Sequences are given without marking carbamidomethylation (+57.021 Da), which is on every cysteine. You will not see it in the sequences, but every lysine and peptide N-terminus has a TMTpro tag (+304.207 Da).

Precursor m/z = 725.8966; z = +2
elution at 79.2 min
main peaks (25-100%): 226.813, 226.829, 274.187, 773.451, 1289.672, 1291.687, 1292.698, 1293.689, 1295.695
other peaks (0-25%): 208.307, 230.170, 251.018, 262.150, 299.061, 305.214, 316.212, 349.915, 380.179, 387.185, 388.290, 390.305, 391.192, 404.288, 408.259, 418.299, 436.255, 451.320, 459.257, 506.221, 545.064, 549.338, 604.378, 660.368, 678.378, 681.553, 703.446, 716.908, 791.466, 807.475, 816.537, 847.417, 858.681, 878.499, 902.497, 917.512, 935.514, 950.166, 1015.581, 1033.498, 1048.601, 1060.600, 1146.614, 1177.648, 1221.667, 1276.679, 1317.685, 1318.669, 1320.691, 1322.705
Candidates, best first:
* LWVLEDESR (90%)
Chemical formula: C59[13C]7H104N14[15N]2O20
Error: -0.1 ppm
Bonds covered: 8 of 8
Order not fixed by the main ion series: none
Peak assignments: 262.15: y2, 305.21: intact tag, 390.31: a1, 391.19: y3, 418.30: b1, 506.22: y4, 604.38: b2, 703.45: b3, 816.54: b4, 847.42: y7, 1033.50: y8, 1060.60: b6, 1276.68: b8
Probably co-isolated: MIELSGLEVR (2+), giving 274.19: y2, 549.34: b2, 660.37: y6, 678.38: b3, 773.45: y7, 791.47: b4, 878.50: b5, 902.50: y8, 935.51: b6, 1015.58: y9, 1048.60: b7, 1177.65: b8

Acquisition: The peptides result from digestion with trypsin. Spectra from Orbitrap Fusion Lumos.